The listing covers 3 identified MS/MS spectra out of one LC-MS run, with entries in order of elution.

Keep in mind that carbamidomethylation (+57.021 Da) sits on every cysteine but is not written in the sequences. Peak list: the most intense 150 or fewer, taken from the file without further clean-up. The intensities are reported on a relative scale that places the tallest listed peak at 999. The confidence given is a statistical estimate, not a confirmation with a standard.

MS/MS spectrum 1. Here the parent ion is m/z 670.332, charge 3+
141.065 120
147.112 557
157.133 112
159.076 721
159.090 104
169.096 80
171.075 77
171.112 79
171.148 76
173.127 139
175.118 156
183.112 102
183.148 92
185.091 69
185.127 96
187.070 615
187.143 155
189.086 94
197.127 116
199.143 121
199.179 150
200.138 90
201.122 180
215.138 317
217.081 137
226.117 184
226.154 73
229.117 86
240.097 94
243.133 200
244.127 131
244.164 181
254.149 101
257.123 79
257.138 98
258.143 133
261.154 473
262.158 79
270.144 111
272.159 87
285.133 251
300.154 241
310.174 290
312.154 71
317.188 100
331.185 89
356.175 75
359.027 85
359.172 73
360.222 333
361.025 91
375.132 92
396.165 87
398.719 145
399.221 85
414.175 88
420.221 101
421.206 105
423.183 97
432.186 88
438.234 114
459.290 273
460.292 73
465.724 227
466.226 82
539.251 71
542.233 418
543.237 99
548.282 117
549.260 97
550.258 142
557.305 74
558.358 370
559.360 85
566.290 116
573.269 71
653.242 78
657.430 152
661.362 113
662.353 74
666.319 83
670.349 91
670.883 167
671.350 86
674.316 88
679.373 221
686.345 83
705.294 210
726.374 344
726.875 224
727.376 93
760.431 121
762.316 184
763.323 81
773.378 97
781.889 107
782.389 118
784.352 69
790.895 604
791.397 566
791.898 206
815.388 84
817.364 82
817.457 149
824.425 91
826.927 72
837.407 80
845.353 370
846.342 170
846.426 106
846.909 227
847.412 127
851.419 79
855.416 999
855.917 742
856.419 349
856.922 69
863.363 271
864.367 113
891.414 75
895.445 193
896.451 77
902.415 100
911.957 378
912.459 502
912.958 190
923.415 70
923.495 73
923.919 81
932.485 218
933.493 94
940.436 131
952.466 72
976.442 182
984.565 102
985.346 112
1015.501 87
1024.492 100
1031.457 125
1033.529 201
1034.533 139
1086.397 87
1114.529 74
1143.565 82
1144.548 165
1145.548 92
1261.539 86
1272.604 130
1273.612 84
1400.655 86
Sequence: HFEQYGTLTDCVVVVNK - very high, 99%
Molecular formula: C89H137N23O28S
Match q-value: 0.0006
Neutral mass: 2007.974 Da
Peak identities: 147.112 y1, 244.127 y2-NH3, 254.149 internal GTL-H2O, 257.138 a2, 261.154 y2, 262.158 y2 iso1, 272.159 internal GTL, 285.133 b2, 359.172 internal CVV, 360.222 y3, 375.132 internal DCV, 396.165 b3-H2O, 414.175 b3, 423.183 b7-H2O++, 432.186 b7++, 459.290 y4, 460.292 y4 iso1, 539.251 b9++, 542.233 b4, 543.237 b4 iso1, 558.358 y5, 559.360 y5 iso1, 657.430 y6, 705.294 b5, 762.316 b6, 763.323 b6 iso1, 817.457 y7, 845.353 b7-H2O, 846.342 b7-NH3, 863.363 b7, 864.367 b7 iso1, 923.415 b16-NH3++, 923.919 b16-NH3++ iso1, 932.485 y8, 933.493 y8 iso1, 976.442 b8, 1033.529 y9, 1034.533 y9 iso1

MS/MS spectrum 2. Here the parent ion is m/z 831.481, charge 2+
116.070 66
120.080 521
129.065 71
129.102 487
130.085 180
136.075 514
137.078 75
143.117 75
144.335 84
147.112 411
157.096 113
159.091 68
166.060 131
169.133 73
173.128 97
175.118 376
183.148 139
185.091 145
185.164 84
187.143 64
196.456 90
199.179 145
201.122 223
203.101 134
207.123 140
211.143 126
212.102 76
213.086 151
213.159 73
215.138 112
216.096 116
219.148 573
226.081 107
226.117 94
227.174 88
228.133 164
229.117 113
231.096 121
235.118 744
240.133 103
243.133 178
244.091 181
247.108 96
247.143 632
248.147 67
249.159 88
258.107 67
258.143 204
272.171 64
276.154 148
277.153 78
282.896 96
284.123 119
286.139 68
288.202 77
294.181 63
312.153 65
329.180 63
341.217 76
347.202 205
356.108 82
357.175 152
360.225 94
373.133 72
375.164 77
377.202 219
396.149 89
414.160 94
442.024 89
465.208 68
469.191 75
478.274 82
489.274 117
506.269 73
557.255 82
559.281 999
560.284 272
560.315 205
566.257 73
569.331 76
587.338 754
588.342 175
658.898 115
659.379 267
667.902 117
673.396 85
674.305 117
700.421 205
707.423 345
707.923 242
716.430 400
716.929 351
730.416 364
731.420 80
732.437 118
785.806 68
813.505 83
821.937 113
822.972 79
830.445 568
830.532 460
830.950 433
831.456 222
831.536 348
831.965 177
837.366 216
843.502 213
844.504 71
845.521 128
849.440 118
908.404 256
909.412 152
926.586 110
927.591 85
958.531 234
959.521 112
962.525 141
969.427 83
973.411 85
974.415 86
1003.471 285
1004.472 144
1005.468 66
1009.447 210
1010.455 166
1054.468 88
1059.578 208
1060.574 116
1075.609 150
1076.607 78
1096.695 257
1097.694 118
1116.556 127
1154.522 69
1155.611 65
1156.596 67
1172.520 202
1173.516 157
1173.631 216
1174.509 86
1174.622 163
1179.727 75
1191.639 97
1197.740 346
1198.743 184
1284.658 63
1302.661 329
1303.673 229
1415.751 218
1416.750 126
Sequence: TEPHTGLLLLPITEK - very high, 99%
Molecular formula: C76H128N18O23
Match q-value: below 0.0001
Neutral mass: 1660.947 Da
Peak identities: 129.102 y1-H2O, 130.085 y1-NH3, 147.112 y1, 203.101 a2, 213.086 b2-H2O, 231.096 b2, 258.143 y2-H2O, 276.154 y2, 377.202 y3, 465.208 b4, 506.269 internal PHTGL, 566.257 b5, 569.331 y5-H2O, 587.338 y5, 588.342 y5 iso1, 658.898 y12-H2O++, 667.902 y12++, 700.421 y6, 707.423 y13-H2O++, 707.923 y13-H2O++ iso1, 716.430 y13++, 716.929 y13++ iso1, 813.505 y7, 849.440 b8, 926.586 y8, 927.591 y8 iso1, 962.525 b9, 1075.609 b10, 1076.607 b10 iso1, 1096.695 y10, 1097.694 y10 iso1, 1179.727 y11-H2O, 1197.740 y11, 1198.743 y11 iso1
Further peaks fit a co-eluting peptide: FVIENTDLAVANSIR, 2+, precursor 831.45. Ions: 175.118 y1, 247.143 b2, 288.202 y2, 360.225 b3, 489.274 y4, 560.315 y5, 659.379 y6, 730.416 y7, 843.502 y8, 958.531 y9, 1059.578 y10, 1302.661 y12, 1415.751 y13

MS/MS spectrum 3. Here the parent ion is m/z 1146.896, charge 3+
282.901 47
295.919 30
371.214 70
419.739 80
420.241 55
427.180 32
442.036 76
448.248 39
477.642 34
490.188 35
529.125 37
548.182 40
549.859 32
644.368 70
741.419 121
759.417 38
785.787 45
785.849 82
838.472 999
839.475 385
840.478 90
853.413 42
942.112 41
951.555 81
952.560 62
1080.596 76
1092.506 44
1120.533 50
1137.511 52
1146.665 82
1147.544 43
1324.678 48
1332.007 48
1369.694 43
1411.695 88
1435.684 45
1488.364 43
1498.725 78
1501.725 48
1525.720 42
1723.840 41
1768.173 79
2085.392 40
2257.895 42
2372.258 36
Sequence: NLTAQNNQHVTATTLDAFSSDEELPPPVVSSR - high, 90%
Molecular formula: C146H232N42O54
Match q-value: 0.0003
Neutral mass: 3437.666 Da
Peak identities: 371.214 y7++, 419.739 y8++, 420.241 y8++ iso1, 448.248 y4, 644.368 y6, 741.419 y7, 838.472 y8, 839.475 y8 iso1, 840.478 y8 iso2, 951.555 y9, 952.560 y9 iso1, 1080.596 y10, 1120.533 b10, 1411.695 y13, 1498.725 y14

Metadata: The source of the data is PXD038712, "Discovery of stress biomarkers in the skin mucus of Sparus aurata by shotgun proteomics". Biological source: Sparus aurata. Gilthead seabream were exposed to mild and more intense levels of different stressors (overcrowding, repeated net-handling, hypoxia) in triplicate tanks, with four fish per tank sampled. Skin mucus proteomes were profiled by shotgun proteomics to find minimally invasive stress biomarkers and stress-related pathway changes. Conditions of this sample: material: skin mucus; treatment: hypoxia. The digesting enzyme was trypsin. The instrument in this experiment was Q Exactive.